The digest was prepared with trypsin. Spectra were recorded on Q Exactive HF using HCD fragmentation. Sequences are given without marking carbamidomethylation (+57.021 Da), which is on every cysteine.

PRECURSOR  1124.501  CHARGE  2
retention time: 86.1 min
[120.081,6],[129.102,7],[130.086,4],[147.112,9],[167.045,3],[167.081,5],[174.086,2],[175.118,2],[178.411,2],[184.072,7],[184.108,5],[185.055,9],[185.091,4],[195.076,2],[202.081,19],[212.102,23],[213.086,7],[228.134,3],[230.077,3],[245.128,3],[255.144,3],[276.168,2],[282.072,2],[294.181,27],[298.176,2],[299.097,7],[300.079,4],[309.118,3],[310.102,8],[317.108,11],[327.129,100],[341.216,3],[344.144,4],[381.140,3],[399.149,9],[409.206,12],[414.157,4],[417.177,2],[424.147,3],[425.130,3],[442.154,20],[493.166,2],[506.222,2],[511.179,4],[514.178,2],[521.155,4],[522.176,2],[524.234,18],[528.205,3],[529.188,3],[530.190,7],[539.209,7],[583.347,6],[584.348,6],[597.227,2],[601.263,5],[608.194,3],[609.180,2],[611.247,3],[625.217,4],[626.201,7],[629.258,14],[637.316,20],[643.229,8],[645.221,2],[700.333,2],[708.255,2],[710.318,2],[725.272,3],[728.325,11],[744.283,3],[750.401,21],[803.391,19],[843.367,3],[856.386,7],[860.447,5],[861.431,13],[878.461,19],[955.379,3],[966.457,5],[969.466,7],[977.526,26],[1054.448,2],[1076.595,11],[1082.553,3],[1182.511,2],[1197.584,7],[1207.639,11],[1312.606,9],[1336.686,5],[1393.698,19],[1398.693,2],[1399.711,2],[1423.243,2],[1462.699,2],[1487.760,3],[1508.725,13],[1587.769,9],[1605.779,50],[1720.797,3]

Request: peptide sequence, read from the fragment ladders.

Converting the precursor at m/z 1124.501 (2+) to neutral mass gives 2246.987 Da.

y series, C-terminal residue first, counted from water plus a proton (19.018):
y1 147.112: +128.094 = K
y2 294.181: +147.069 = F
y3 409.206: +115.025 = D
y4 524.234: +115.028 = D
y5 637.316: +113.082 = L/I
y6 750.401: +113.085 = L/I
y7 878.461: +128.060 = Q
y8 977.526: +99.065 = V
y9 1076.595: +99.069 = V
y10 1207.639: +131.044 = M
y11 1336.686: +129.047 = E
y12 1393.698: +57.012 = G
y13 1508.725: +115.027 = a mass that would fit D
y14 1605.779: +97.054 = P
y15 1720.797: +115.018 = D
Delta (MH+ - last y): 527.20 = a gap (residues unknown)

b series, read from the N-terminus, beginning at a proton (1.007):
b2 202.081: +201.074 = possibly N + S
b3 317.108: +115.027 = D
b4 414.157: +97.049 = P
b5 528.205: +114.048 = N
b6 643.229: +115.024 = D

That gives [201.074]DPNDP[115.027]GEMVVQLLDDFK; these steps do not settle the rest. L is written for L/I.

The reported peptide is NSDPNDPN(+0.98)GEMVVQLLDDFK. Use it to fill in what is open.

- NS: calculated 201.075, observed 201.074
- N(+0.98): calculated 115.027, observed 115.027
Peptide mass: 2247.000 Da (calculated).

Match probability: 99%
Annotated peaks: 327.129 (int(DPN)) | 1605.779 (y14) | 294.181 (y2) | 977.526 (y8) | 212.102 (int(PN)) | 750.401 (y6) | 637.316 (y5) | 442.154 (int(DPND)) | 202.081 (b2) | 803.391 (y14^2+) | 878.461 (y7) | 1393.698 (y12) | 524.234 (y4) | 629.258 (int(PN(+0.98)GEMV)) | 1508.725 (y13) | 861.431 (y7-NH3) | 409.206 (y3) | 1207.639 (y10) | 1076.595 (y9) | 317.108 (b3) | 399.149 (int(PN(+0.98)GE)) | 1587.769 (y14-H2O) | 185.055 (b2-NH3) | 147.112 (y1) | 643.229 (b6) | 530.190 (int(PN(+0.98)GEM)) | 129.102 (y1-H2O) | 184.072 (b2-H2O) | 299.097 (b3-H2O) | 626.201 (b6-NH3) | 539.209 (int(PNDPN(+0.98))) | 213.086 (int(DP)) | 120.081 (F immonium) | 1336.686 (y11) | 966.457 (y17^2+) | 184.108 (int(PN-CO)) | 860.447 (y7-H2O) | 300.079 (b3-NH3) | 185.091 (int(DP-CO)) | 130.086 (y1-NH3) | 625.217 (b6-H2O) | 344.144 (int(LDD)) | 511.179 (b5-NH3) | 414.157 (b4) | 228.134 (int(VQ)) | 1720.797 (y15) | 341.216 (int(VQL)) | 230.077 (int(ND)) | 528.205 (b5) | 174.086 (a2) | 506.222 (y4-H2O) | 276.168 (y2-H2O) | 417.177 (int(GEMV))